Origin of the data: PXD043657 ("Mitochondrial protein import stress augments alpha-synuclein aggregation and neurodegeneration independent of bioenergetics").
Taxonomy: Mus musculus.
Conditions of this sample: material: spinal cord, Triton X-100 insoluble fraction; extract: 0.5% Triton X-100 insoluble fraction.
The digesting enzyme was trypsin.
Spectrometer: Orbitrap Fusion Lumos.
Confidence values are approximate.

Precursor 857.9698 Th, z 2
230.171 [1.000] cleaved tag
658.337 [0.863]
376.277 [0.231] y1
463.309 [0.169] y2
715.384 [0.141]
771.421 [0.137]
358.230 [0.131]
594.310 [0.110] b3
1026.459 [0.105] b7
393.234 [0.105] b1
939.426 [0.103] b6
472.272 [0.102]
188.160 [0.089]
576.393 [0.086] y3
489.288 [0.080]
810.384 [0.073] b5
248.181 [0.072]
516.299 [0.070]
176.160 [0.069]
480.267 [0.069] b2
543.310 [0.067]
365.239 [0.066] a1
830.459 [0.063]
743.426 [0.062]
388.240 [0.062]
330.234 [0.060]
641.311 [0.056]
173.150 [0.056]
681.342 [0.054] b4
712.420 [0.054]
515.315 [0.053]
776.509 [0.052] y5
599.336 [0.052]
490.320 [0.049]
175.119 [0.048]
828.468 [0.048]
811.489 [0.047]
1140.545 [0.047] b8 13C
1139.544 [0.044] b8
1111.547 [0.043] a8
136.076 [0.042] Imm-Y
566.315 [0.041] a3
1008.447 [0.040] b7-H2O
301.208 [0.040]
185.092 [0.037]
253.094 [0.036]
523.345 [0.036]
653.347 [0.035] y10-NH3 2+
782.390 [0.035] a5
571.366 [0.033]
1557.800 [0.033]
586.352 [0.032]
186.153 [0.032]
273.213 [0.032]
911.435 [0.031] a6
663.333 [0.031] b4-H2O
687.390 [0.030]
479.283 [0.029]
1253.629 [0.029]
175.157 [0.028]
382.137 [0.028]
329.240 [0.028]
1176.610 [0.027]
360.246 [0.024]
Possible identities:
1. (tmt)-YSNSEESLLSK(tmt) [almost certain, 99%]
Mods: a TMT 6/10/11-plex tag on the N-terminus and a TMT 6/10/11-plex tag on K11; Calculated mass: 1713.9191 Da; Explained intensity: 46%; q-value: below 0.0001; Protein: Phosphatidylinositol 4-kinase alpha (Pi4ka, E9Q3L2); Location: 200-210; Protein's organism: Mus musculus; Order not fixed by the main ion series: none